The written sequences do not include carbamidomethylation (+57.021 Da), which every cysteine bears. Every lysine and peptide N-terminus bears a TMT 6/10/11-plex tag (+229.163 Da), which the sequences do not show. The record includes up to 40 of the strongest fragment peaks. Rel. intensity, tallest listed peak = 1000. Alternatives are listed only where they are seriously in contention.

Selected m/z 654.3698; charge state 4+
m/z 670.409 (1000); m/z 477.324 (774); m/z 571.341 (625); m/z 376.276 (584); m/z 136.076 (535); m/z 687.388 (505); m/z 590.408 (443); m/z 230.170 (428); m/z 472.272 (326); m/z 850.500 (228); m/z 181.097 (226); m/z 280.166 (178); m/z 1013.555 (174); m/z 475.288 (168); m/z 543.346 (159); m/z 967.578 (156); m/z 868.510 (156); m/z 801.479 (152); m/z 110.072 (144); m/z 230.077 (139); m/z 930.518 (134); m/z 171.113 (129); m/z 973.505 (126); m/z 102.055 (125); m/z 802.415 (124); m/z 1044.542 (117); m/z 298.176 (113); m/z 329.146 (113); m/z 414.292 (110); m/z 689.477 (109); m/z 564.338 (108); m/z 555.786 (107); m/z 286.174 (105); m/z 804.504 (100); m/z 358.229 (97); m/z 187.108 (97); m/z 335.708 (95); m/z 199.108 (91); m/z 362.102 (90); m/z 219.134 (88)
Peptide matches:
  QNVVPTVVAVGGDVDMDVLTK (0.99)
Modified residues: only the fixed ones; Precursor mass error: +1.8 ppm; Intensity explained: 69%; Bond coverage: 11 of 20; Protein's organism: Mus musculus; Observed mass: 2613.450 Da; Residues whose order the peaks leave open: P5-T6, V8-M16
Interpreted peaks:
171.113	int(VA)
181.097	int(PT-H2O)
199.108	int(PT)
230.077	int(GGD)
230.170	whole tag
280.166	int(VPT-H2O)
298.176	int(VPT)
329.146	int(VGGD)
358.229	b1
362.102	int(DMD)
376.276	y1
472.272	b2
477.324	y2
543.346	a3
571.341	b3
590.408	y3
670.409	b4
689.477	y4
804.504	y5
850.500	b6-H2O
868.510	b6
967.578	b7
1013.555	y18-H2O²⁺

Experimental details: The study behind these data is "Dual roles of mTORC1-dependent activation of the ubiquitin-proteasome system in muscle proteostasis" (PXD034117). This sample is of Mus musculus origin. Recorded for this sample: material: skeletal muscle. The proteins were cleaved with trypsin. The instrument in this experiment was Q Exactive HF.